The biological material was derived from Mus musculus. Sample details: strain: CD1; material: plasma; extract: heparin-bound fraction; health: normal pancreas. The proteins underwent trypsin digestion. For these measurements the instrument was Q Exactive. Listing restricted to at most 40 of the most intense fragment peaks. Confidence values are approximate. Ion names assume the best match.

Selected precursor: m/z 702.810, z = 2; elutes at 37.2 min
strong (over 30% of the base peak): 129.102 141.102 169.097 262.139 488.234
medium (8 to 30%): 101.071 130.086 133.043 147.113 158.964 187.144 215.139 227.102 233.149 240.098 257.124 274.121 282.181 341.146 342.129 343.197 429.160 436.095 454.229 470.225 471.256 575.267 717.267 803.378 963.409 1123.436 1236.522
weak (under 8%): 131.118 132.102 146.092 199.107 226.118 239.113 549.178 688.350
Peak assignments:
129.10	y1-H2O
130.09	y1-NH3
133.04	immonium C(cam)
141.10	a2
147.11	y1
169.10	b2
199.11	PE-CO internal
227.10	PE internal
262.14	y2
274.12	LC[Carbamidomethyl] internal
282.18	b3
342.13	PED internal
429.16	SPED internal
436.10	C[Carbamidomethyl]C[Carbamidomethyl]D internal
470.23	y4-H2O
488.23	y4
549.18	LC[Carbamidomethyl]C[Carbamidomethyl]D internal
575.27	y5
688.35	y6
717.27	b6
803.38	y7
963.41	y8
1123.44	y9
1236.52	y10
Assignment: PALC[Carbamidomethyl]C[Carbamidomethyl]DLSPEDK
Est. probability: 99%
Mods: carbamidomethylation on C4 and carbamidomethylation on C5; Calculated monoisotopic mass: 1403.6061 Da; Share of listed intensity explained: 75%; Neutral mass: 1403.605 Da; Stretches of unproven order: P1-A2, P9-E10